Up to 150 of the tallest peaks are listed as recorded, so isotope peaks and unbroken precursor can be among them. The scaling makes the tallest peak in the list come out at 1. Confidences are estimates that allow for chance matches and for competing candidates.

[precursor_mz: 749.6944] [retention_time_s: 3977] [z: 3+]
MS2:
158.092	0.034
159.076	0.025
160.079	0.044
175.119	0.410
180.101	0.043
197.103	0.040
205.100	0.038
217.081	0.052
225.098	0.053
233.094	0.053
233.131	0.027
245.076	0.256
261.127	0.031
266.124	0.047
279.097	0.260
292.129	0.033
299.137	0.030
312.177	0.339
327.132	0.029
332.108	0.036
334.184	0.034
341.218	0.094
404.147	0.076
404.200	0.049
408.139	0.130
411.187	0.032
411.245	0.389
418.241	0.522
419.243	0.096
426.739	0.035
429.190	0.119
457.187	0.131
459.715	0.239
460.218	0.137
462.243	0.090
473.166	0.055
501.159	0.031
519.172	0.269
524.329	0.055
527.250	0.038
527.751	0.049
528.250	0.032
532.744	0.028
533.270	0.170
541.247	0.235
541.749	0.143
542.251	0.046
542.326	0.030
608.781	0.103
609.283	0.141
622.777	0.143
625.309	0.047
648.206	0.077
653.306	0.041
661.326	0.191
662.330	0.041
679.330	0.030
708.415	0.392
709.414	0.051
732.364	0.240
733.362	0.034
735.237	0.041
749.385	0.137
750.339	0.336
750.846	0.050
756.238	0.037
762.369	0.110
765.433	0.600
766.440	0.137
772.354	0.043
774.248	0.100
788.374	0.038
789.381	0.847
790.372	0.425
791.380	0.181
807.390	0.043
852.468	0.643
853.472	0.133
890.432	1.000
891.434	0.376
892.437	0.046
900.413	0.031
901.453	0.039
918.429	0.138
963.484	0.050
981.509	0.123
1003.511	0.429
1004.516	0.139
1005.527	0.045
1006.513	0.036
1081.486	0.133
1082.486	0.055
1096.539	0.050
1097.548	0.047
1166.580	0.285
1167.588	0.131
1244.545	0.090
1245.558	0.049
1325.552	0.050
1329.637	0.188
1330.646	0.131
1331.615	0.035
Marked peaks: 175.12 [y1 +R], 418.24 [y4 +GSV], 533.27 [y5 +D], 661.33 [y6 +Q], 732.36 [y7 +A], 789.38 [y8 +G], 890.43 [y9 +T], 1003.51 [y10 +L], 1166.58 [y11 +Y], 1329.64 [y12 +Y], 233.09 [b2 +MT], 457.19 [b4 +SH], 653.31 [b6 +PV], 790.37 [b7 +H], 918.43 [b8 +Q], 459.72 [b8++], 1081.49 [b9 +Y], 541.25 [b9++], 1244.55 [b10 +Y], 622.78 [b10++], 679.33 [b11++ +L], 158.09 [y1-NH3], 772.35 [b7-H2O], 900.41 [b8-H2O], 205.10 [a2], 292.13 [a3], 429.19 [a4], 625.31 [a6], 762.37 [a7], 159.08 [TG internal], 197.10 [SH-CO internal], 225.10 [SH internal], 266.12 [HQ internal], 299.14 [YY-CO internal], 327.13 [YY internal], 462.24 [PVHQ internal], 788.37 [PVHQYY internal], 419.24 [y4 isotope], 460.22 [b8++ isotope], 541.75 [b9++ isotope], 542.25 [b9++ 2nd isotope], 662.33 [y6 isotope], 733.36 [y7 isotope], 791.38 [b7 isotope], 891.43 [y9 isotope], 892.44 [y9 2nd isotope], 1004.52 [y10 isotope], 1005.53 [y10 2nd isotope], 1082.49 [b9 isotope], 1167.59 [y11 isotope], 1245.56 [b10 isotope], 1330.65 [y12 isotope]
Interpretation: MTSHPVHQYYLTGAQDGSVR
Chance of being right: 0.99
Modified residues: none; Molecular formula: C97H147N29O31S; Mass error: +3.3 ppm; Explained intensity: 58%; Backbone bonds with an ion: 14 of 19; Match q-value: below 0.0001; Protein: DmX-like protein 2 (Dmxl2, Q8BPN8); Residues: 2765-2784; Protein's organism: Mus musculus; Observed mass: 2246.061 Da

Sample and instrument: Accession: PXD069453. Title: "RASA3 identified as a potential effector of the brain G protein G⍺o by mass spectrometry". This one is from Mus musculus. Whole brain lysate pretreated with GDP or GTPγS; anti-Gαo or control IgG crosslinked-bead IP; short SDS-PAGE gel plug, in-gel trypsin digestion; nanoACQUITY UPLC C18, Q Exactive Plus DDA HCD. Sample conditions: material: whole brain lysate immunoprecipitate; treatment: control IgG IP; extract: gel plug in-gel tryptic digest. Digest: trypsin. The instrument used was Q Exactive Plus.